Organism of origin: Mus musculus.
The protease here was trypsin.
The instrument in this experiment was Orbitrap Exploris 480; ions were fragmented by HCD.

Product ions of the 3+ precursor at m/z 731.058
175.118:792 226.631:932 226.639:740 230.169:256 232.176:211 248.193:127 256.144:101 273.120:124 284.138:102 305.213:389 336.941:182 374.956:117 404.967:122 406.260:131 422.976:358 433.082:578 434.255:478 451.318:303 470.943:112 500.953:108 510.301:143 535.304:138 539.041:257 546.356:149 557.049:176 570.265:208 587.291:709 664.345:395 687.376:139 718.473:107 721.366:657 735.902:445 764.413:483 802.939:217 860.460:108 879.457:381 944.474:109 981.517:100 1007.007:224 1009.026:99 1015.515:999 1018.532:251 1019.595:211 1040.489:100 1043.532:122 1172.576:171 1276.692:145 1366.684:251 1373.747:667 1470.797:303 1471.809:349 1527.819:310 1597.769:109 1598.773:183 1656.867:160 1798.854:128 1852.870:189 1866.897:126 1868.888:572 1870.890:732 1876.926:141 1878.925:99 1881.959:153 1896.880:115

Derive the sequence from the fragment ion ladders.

The precursor's neutral mass is 2190.152 Da, given m/z 731.058 and charge 3+.

y ladder as read from the C-terminus, with water plus a proton (19.018) as the base:
y1 175.118: +156.100 = R
y? 587.291: +412.173 = a gap, not read here
y? 1019.595: +432.304 = K(+304.21)
y? 1276.692: +257.097 = maybe A + W, or E + Q; order not shown
y? 1373.747: +97.055 = P
y? 1470.797: +97.050 = P
y? 1527.819: +57.022 = G
y? 1656.867: +129.048 = E
Final y -> MH+: 534.29 = maybe E + T, after taking off the terminal +304.21; order not shown

From the N-terminus, the b series, with one proton (1.007) as its origin:
b1 434.255: +433.248 = E with the terminal +304.21
b2 535.304: +101.049 = T
b3 664.345: +129.041 = E
b4 721.366: +57.021 = G
b? 1043.532: +322.166 = a gap, not read here
b? 1172.576: +129.044 = E

Across the two ladders, b 1043.532 to the complement of y 1276.692: 128.06 = maybe Q, or A + G; order not shown

Result: [+304.2071]-ETEGPP[gap 128.06]EK[+304.2071][gap 412.173]R, incomplete where a mass is shown.

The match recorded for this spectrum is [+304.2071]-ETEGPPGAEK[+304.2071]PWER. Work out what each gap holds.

Gap 128.06 -> GA (128.059)
Gap 412.173 -> PWE (412.175)
The peptide's calculated mass is 2190.157 Da.

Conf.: near certain
Ion assignments: 175.118: y1 | 256.144: internal PW-CO | 284.138: internal PW | 305.213: tag ion | 406.260: a1 | 434.255: b1 | 510.301: y5²⁺ | 535.304: b2 | 570.265: y4-NH3 | 587.291: y4 | 664.345: b3 | 687.376: y9²⁺ | 721.366: b4 | 735.902: y10²⁺ | 764.413: y11²⁺ | 802.939: b10²⁺ | 879.457: y13²⁺ | 1009.026: b13²⁺ | 1019.595: y5 | 1043.532: b8 | 1172.576: b9 | 1276.692: y8 | 1373.747: y9 | 1470.797: y10 | 1471.809: y10 M+1 | 1527.819: y11 | 1656.867: y12